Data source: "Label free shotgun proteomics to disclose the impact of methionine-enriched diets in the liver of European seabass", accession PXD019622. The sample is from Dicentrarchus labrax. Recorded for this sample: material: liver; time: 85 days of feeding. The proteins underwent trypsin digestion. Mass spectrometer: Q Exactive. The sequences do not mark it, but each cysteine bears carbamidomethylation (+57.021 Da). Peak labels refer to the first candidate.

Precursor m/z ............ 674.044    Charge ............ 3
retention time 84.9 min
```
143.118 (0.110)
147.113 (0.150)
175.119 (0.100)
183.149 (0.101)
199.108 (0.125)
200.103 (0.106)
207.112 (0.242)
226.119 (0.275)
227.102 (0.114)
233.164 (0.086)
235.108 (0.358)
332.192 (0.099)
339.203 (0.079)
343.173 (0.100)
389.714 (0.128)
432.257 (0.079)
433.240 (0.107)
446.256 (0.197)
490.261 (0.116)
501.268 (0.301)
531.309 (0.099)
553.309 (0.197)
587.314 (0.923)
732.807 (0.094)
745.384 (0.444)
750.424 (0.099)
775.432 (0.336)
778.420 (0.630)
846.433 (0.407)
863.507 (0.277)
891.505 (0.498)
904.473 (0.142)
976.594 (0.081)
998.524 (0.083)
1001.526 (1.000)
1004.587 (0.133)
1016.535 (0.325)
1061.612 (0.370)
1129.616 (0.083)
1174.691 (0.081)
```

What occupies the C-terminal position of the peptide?
K = lysine.

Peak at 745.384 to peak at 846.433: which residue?
A gap of 101.049 fits threonine (T), residue mass 101.048.

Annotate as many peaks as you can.
y1 147.113, int PQ 226.119, y4 332.192, int LPQ 339.203, b3 343.173, b7 2+ 389.714, y5 433.240, b8 2+ 446.256, y6 490.261, b10 2+ 531.309, b5 553.309, y7 587.314, y9 745.384, a7 750.424, b7 778.420, y10 846.433, a8 863.507, b8 891.505, a9 976.594, y12-H2O 998.524, b9 1004.587, y12 1016.535, b10 1061.612, y13 1129.616, b11 1174.691

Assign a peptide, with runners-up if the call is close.
GERPLPQILGLTASPGTGGAK [high, 99%]